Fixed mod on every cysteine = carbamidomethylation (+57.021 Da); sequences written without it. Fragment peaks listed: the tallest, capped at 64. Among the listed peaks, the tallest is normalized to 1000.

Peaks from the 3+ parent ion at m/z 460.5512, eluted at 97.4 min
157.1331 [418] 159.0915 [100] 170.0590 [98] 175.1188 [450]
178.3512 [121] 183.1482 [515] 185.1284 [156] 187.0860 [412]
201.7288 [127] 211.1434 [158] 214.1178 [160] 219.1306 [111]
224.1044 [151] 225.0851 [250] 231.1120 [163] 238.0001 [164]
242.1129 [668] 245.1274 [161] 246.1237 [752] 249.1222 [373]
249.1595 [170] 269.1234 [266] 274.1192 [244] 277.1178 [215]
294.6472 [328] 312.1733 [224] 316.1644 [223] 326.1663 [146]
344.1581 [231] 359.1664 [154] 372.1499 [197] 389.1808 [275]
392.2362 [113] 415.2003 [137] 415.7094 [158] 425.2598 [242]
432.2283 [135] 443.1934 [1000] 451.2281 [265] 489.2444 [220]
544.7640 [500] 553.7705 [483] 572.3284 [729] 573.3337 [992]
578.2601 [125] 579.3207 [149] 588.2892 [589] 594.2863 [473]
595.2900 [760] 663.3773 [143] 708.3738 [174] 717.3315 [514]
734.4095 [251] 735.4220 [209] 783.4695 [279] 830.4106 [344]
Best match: SWEFLEHFER, very strong, 99%
PTMs: none
Molecular formula: C65H86N16O18
Precursor error: +0.8 ppm
Bonds covered: 7 of 9
Precursor neutral mass: 1378.632 Da
Cleavage: one end was not made by the enzyme
Fragment ions:
- y1, 175.1188
- y3, 451.2281
- y4, 588.2892
- y4^2, 294.6472
- y5, 717.3315
- y5^2, 359.1664
- y6, 830.4106
- y6^2, 415.7094
- y7^2, 489.2444
- y8^2, 553.7705
- b2, 274.1192
- y8-H2O^2, 544.7640
- a2, 246.1237
- immonium W, 159.0915

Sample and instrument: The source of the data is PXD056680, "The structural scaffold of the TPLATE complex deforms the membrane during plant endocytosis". In terms of species, the sample is from Arabidopsis thaliana. The study determines the structure and flexibility of the plant TPLATE endocytic complex by integrative structural approaches including crosslinking mass spectrometry. Enzyme: trypsin.